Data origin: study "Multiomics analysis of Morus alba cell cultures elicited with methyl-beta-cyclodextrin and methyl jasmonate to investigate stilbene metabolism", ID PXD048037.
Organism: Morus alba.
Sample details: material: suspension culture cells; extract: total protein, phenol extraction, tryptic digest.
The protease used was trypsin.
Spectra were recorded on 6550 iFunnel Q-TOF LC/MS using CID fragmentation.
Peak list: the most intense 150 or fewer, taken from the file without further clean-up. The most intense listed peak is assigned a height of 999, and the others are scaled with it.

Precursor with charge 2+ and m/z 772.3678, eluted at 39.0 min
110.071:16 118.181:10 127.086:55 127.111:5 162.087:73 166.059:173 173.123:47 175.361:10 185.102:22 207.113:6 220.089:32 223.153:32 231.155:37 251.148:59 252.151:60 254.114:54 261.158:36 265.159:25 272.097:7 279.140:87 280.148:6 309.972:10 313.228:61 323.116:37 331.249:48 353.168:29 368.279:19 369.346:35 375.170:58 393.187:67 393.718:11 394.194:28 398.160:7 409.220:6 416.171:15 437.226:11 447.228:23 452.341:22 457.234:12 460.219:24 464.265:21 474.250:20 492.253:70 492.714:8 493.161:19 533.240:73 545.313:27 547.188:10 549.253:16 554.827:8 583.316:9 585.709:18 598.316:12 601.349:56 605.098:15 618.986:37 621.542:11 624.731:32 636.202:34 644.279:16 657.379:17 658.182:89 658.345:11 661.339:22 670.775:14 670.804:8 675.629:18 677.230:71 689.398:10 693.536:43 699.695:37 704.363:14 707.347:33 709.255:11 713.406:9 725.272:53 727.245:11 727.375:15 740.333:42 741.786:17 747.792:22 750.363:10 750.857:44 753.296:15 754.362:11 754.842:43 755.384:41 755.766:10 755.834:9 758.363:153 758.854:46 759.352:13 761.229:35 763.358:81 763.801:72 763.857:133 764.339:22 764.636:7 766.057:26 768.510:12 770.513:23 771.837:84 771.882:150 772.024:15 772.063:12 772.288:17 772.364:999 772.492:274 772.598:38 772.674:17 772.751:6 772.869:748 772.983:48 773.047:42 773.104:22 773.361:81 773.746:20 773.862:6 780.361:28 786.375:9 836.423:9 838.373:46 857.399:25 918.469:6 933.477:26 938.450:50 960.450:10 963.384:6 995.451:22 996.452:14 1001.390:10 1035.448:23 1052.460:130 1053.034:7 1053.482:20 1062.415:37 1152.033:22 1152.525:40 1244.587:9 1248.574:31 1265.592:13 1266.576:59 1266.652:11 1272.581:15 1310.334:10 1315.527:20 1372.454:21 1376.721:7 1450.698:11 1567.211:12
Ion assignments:
409.220: y3
780.361: y8
938.450: y10
995.451: y11
1052.460: y12
1265.592: y14
166.059: b1
279.140: b2
393.187: b3
492.253: b4
707.347: b7
1035.448: y12-NH3
1248.574: y14-NH3
375.170: b3-H2O
474.250: b4-H2O
251.148: a2
763.358: parent-H2O 2+
763.857: parent-NH3 2+
772.364: parent 2+
110.071: immonium H
394.194: b3 M+1
996.452: y11 M+1
Assignment: [+27.9949]-HLNVGGTGAGGGESFR 80%; another sequence or form 20%
Observed mass: 1542.721 Da